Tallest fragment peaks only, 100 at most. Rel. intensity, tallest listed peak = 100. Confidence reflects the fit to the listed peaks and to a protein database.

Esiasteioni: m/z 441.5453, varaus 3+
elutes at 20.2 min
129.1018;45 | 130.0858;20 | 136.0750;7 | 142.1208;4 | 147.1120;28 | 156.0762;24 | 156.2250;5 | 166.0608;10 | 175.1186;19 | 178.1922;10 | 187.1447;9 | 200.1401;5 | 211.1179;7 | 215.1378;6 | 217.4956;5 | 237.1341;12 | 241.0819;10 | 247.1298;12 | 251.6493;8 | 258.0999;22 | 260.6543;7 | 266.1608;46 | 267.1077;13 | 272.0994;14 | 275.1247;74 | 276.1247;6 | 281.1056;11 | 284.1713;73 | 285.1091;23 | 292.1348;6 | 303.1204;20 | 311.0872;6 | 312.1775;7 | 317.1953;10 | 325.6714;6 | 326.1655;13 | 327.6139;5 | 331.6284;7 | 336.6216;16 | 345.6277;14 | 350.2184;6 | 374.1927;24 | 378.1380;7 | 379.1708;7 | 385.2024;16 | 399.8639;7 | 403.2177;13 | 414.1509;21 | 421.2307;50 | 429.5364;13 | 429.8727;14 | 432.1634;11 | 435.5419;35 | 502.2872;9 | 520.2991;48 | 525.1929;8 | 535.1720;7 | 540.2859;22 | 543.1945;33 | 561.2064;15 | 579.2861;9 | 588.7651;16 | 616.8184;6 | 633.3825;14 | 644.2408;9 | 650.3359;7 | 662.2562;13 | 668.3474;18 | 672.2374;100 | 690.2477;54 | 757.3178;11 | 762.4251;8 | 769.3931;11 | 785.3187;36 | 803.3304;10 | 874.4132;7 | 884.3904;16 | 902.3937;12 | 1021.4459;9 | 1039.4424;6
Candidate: [Formyl]-HHEEEIVHHK - 90%
PTMs: formylation on the N-terminus | Chemical formula: C57H83N19O18 | Theoretical neutral mass: 1321.6163 Da | Precursor mass error: -1.7 ppm | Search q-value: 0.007 | From protein: ATPase inhibitor, mitochondrial (ATP5IF1, Q9UII2) | Order not fixed by the main ion series: none
Assigned peaks:
147.1120  y1
284.1713  y2
421.2307  y3
211.1179  y3(2+)
520.2991  y4
260.6543  y4(2+)
633.3825  y5
317.1953  y5(2+)
762.4251  y6
579.2861  y9(2+)
166.0608  b1
303.1204  b2
432.1634  b3
561.2064  b4
281.1056  b4(2+)
690.2477  b5
345.6277  b5(2+)
803.3304  b6
902.3937  b7
588.7651  b9(2+)
129.1018  y1-H2O
130.0858  y1-NH3
266.1608  y2-H2O
403.2177  y3-H2O
502.2872  y4-H2O
285.1091  b2-H2O
414.1509  b3-H2O
543.1945  b4-H2O
272.0994  b4-H2O(2+)
672.2374  b5-H2O
336.6216  b5-H2O(2+)
785.3187  b6-H2O
884.3904  b7-H2O
1021.4459  b8-H2O
275.1247  a2
662.2562  a5
435.5419  prec-H2O(3+)
237.1341  VH internal
267.1077  HE internal
350.2184  IVH internal
374.1927  VHH internal
525.1929  HEEE internal

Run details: The biological source of the sample is Homo sapiens. Sample conditions: material: retinal pigment epithelium, organelle-enriched fraction; clinical group: no AMD (Minnesota Grading System stage 1). Enzyme: trypsin. The measurements were made on Orbitrap Fusion Lumos.